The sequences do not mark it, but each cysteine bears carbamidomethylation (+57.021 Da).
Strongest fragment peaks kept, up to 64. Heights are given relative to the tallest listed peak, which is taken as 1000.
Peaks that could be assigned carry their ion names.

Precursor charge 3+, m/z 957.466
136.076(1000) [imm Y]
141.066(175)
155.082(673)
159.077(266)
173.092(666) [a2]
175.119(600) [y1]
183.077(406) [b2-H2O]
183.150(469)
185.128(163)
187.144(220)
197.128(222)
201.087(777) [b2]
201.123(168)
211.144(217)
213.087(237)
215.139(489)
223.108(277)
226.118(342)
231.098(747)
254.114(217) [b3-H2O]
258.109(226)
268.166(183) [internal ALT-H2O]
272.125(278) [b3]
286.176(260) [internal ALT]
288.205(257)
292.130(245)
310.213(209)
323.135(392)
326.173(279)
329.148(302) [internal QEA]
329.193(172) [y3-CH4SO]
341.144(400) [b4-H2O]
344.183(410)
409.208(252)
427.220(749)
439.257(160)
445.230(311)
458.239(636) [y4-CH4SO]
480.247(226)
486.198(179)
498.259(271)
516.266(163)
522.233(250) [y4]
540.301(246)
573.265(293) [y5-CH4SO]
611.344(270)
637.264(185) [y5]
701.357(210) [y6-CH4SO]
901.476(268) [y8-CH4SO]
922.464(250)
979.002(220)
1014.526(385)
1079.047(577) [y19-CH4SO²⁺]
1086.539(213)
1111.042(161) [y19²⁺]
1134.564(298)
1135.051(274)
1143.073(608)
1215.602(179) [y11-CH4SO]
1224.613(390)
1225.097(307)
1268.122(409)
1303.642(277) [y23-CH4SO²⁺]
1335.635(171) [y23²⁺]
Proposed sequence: EAASYQEALTRLEEEGQSLKDEM(ox)AR
Confidence: 0.90
Modifications: oxidation on M23
Molecular formula: C118H192N34O47S
Theoretical neutral mass: 2869.3400 Da
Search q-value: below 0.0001
Protein: Glial fibrillary acidic protein (GFAP, A0ABI7WV05)
Residues: 320-344
Protein's organism: Felis catus

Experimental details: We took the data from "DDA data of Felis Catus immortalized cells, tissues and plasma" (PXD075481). The sample originates from Felis catus. The sample: material: brain tissue; health: healthy. Enzyme: trypsin. Run on Q Exactive HF, fragmented with HCD.